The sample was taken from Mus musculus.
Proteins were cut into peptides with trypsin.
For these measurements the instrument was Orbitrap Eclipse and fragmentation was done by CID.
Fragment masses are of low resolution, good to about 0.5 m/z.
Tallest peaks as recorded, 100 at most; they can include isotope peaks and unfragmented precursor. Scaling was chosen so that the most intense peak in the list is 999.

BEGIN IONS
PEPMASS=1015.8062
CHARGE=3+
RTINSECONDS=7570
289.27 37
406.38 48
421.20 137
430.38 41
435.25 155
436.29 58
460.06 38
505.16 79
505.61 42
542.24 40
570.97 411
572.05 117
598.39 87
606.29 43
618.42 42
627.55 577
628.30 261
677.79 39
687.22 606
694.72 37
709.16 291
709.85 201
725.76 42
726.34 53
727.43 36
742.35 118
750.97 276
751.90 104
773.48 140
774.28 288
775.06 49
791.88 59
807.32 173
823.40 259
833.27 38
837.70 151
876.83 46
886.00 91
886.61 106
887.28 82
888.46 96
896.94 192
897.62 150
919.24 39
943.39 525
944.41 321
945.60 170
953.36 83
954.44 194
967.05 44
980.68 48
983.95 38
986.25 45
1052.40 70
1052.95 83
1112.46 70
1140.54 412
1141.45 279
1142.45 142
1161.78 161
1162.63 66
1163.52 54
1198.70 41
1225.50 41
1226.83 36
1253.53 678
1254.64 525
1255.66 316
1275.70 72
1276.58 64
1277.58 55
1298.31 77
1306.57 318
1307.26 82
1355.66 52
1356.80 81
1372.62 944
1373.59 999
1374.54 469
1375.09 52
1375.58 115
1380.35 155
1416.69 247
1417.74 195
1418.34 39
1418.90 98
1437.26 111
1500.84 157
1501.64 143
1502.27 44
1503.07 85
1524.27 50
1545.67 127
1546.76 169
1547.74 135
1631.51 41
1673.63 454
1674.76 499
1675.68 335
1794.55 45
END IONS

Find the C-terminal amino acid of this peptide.
R = arginine.

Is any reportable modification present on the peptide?
Yes, specifically a TMTpro tag on the N-terminus, carbamidomethylation on C5 and carbamidomethylation on C17.

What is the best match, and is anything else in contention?
(tmtpro)-VDSGC(cam)WMLYEQPNFAGC(cam)QYFLR - 0.99

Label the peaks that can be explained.
1373.59 y11 isotope | 1372.62 y11 | 1253.53 b8 | 687.22 y11++ | 943.39 y7 | 1254.64 b8 isotope | 1674.76 b11 isotope | 1673.63 b11 | 1140.54 b7 | 570.97 b7++ | 944.41 y7 isotope | 1141.45 b7 isotope | 750.97 y12++ | 823.40 b5 | 1416.69 b9 | 1417.74 b9 isotope | 896.94 y14++ | 435.25 y3 | 837.70 b11++ | 773.48 b10++ | 1545.67 b10 | 886.00 b12++ | 598.39 y4 | 953.36 y15++ | 1275.70 y10 | 1276.58 y10 isotope | 436.29 y3 isotope | 726.34 y5 | 1355.66 y11-NH3 | 606.29 b3